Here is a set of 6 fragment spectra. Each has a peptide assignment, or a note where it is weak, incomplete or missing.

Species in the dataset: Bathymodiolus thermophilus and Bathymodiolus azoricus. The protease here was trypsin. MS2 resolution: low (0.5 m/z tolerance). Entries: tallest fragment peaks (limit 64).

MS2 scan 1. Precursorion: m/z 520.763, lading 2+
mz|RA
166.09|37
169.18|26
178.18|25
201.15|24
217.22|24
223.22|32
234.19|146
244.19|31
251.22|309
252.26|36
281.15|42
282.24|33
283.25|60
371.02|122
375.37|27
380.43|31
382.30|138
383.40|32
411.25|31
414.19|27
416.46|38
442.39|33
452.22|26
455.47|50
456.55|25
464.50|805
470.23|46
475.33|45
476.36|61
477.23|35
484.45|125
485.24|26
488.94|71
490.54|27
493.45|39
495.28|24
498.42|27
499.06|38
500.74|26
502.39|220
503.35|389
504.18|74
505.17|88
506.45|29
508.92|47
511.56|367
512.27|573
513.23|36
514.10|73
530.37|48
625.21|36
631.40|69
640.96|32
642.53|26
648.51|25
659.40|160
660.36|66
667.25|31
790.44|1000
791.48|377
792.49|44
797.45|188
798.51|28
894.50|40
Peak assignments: none
Likeliest peptide: no peptide assigned

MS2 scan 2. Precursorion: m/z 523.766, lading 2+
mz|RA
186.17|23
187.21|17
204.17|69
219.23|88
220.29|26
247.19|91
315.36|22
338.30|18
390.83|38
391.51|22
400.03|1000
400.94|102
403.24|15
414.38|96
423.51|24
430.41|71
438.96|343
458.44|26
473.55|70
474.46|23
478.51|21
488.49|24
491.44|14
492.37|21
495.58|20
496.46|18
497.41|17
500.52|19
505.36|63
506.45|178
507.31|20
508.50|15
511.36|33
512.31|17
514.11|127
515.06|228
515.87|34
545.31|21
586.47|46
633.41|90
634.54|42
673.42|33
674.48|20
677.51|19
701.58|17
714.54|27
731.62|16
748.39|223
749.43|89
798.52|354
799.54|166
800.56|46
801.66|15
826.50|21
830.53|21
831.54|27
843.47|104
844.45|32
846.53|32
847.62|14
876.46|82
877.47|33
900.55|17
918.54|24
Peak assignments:
y2-H2O	186.17
y2	204.17
b4	414.38
y7++	438.96
b5-NH3	511.36
precursor-H2O++	515.06
y5	633.41
y5 isotope	634.54
b6	714.54
y6	748.39
y6 isotope	749.43
b7-NH3	826.50
b7	843.47
b7 isotope	844.45
y7	876.46
y7 isotope	877.47
Likeliest peptide: GLKDNWEGK
Confidence: probable, 95%

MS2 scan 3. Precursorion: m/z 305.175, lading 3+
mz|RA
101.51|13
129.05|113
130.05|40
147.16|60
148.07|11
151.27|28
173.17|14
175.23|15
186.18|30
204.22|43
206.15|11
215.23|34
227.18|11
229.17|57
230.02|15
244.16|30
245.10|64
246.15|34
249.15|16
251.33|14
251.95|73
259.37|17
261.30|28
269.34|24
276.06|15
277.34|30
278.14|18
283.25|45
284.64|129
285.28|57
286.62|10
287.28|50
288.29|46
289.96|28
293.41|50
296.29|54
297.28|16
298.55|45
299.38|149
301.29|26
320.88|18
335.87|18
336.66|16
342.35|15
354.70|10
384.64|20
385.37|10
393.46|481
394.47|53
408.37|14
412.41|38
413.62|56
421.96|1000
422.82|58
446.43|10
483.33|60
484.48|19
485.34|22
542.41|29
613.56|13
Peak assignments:
b2	129.05
y1	147.16
y2	204.22
y4++	215.23
b3	244.16
y3-H2O	283.25
precursor-H2O+++	299.38
y3	301.29
y7++	393.46
y8++	421.96
b5	485.34
y5	542.41
Likeliest peptide: AGDKIQPGK
Confidence: probable, 95%

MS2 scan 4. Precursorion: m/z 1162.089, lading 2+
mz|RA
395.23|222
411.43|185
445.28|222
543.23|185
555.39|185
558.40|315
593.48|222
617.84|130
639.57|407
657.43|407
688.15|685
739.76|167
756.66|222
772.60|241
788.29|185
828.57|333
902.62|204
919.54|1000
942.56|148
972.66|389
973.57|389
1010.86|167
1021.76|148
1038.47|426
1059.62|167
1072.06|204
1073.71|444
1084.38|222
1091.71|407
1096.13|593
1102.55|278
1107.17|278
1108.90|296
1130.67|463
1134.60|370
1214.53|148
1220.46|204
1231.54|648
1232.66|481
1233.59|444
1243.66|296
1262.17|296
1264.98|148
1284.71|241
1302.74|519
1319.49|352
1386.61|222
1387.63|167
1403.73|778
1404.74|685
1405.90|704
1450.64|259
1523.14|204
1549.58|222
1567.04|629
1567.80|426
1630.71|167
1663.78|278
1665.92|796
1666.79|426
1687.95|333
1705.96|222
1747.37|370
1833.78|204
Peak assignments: none
Likeliest peptide: none found

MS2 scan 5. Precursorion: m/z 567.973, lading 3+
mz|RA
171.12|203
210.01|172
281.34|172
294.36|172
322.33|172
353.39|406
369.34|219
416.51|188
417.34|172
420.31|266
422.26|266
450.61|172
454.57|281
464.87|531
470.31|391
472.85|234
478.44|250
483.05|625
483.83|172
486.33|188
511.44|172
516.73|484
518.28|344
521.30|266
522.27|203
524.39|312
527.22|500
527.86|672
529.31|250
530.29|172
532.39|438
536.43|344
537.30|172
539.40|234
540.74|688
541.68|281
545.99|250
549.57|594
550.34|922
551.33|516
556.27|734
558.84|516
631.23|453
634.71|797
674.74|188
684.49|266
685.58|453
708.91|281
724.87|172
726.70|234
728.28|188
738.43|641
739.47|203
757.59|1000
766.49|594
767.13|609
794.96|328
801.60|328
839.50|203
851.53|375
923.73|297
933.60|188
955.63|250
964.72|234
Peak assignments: none
Likeliest peptide: no reliable match

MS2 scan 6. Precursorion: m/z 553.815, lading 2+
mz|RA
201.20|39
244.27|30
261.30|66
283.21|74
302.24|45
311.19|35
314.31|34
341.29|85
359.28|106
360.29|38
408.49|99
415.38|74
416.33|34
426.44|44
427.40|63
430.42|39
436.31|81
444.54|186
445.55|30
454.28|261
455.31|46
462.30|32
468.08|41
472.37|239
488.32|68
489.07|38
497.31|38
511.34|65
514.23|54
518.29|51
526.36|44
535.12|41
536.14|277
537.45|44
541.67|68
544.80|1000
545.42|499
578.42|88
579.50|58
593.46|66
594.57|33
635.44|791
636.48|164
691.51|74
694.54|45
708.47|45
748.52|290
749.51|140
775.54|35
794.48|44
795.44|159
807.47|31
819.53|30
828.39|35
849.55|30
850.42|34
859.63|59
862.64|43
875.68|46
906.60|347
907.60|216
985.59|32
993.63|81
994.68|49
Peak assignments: none
Likeliest peptide: no peptide assigned